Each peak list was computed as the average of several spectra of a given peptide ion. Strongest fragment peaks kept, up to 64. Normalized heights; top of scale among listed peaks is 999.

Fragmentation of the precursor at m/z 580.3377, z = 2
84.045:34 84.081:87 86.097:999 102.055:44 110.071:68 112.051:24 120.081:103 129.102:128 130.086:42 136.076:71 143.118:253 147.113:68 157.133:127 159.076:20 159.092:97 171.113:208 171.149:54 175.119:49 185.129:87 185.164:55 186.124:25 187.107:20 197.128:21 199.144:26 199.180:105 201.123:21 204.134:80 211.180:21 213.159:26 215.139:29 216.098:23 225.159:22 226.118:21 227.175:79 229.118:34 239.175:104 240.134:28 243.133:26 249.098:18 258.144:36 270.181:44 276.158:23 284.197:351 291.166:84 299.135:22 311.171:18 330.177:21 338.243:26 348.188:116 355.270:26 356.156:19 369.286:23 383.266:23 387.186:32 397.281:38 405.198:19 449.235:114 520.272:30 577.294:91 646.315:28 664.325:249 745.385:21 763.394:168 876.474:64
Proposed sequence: GLLLVSGATGSGK, probability 99%
Modifications: none; Formula: C50H90N14O17; Theoretical neutral mass: 1158.6608 Da; Intensity explained: 72%; Bonds covered: 11 of 12; Stretches of unproven order: G1-L2
Peak identities:
imm(K-17): 84.081
imm(L/I): 86.097
y1-18: 129.102
y1-17: 130.086
a2: 143.118
y1: 147.113
int. TG: 159.076
b2: 171.113
int. LV-28: 185.164
y2-18: 186.124
y2-17: 187.107
int. LL-28: 199.180
y2: 204.134
int. LV: 213.159
int. SGA: 216.098
int. LL: 227.175
b3: 284.197
y3: 291.166
y4-18: 330.177
y4: 348.188
a4: 369.286
b4: 397.281
y5: 449.235
y6: 520.272
y7: 577.294
y8-18: 646.315
y8: 664.325
y9-18: 745.385
y9: 763.394
y10: 876.474

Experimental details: Sample origin: Escherichia coli. The spectra were recorded with HCD fragmentation.